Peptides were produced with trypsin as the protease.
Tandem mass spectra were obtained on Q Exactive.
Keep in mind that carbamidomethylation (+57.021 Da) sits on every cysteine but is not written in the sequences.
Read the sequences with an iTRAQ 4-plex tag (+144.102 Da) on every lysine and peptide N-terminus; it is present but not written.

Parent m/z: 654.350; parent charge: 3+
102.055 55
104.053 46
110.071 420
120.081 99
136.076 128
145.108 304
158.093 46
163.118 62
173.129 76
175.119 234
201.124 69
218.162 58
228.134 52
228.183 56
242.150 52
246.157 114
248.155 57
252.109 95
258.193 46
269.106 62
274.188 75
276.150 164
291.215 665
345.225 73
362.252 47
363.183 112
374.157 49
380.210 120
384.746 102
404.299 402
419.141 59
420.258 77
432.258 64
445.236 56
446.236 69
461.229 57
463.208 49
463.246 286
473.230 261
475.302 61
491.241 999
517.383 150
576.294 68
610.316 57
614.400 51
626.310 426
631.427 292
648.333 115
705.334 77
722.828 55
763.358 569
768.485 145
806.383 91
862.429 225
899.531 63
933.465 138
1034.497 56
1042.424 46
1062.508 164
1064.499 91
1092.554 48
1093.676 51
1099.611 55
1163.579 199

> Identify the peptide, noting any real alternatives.
TVSSEDVAEMHNILK
Probability: 0.90

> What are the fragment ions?
102.055 (imm(E)); 104.053 (imm(M)); 110.071 (imm(H)); 145.108 (intact tag); 218.162 (a1); 228.134 (int. NI); 246.157 (b1); 252.109 (int. HN); 269.106 (int. MH); 274.188 (y1-NH3); 291.215 (y1); 345.225 (b2); 384.746 (y5++); 404.299 (y2); 419.141 (int. SSED); 432.258 (b3); 517.383 (y3); 614.400 (y4-NH3); 631.427 (y4); 648.333 (b5); 722.828 (b12++); 763.358 (b6); 768.485 (y5); 862.429 (b7); 899.531 (y6); 933.465 (b8); 1062.508 (b9); 1099.611 (y8)

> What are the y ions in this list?
y1, y2, y3, y4, y5, y6 and y8.

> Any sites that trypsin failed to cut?
Missed sites: 0.